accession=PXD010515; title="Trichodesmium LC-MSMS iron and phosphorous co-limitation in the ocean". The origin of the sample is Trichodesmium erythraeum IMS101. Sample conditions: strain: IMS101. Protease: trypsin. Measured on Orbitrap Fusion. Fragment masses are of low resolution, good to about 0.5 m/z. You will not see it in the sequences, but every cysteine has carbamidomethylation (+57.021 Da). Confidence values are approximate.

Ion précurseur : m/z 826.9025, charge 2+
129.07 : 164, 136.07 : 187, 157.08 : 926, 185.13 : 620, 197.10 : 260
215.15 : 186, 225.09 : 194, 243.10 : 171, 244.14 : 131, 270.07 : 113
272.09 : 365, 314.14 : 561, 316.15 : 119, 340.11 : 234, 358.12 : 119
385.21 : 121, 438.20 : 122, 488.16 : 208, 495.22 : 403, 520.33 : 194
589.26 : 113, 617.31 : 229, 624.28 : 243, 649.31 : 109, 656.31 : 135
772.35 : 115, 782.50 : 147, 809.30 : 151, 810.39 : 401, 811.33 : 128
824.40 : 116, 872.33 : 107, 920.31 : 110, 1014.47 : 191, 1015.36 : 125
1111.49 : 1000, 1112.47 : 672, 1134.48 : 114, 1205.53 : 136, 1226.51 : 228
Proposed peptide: AIEIDPGFWEGYQK
Probability: 99%
Also possible: n/a
Modified residues: none
Elemental formula: C78H109N17O23
Intensity explained: 61%
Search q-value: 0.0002
Protein: Glycosyl transferase, family 2 (Tery_1492, Q115P5)
Protein's organism: Trichodesmium erythraeum
Precursor neutral mass: 1651.790 Da
Stretches of unproven order: A1-I2, G7-F8, Y12-K14
Fragment matches: 438.20 y3, 495.22 y4, 624.28 y5, 810.39 y6, 1014.47 y8, 1111.49 y9, 1226.51 y10, 185.13 b2, 314.14 b3, 129.07 y1-H2O, 782.50 y13-H2O(2+), 157.08 a2, 136.07 imm Y, 811.33 y6 iso1, 1015.36 y8 iso1, 1112.47 y9 iso1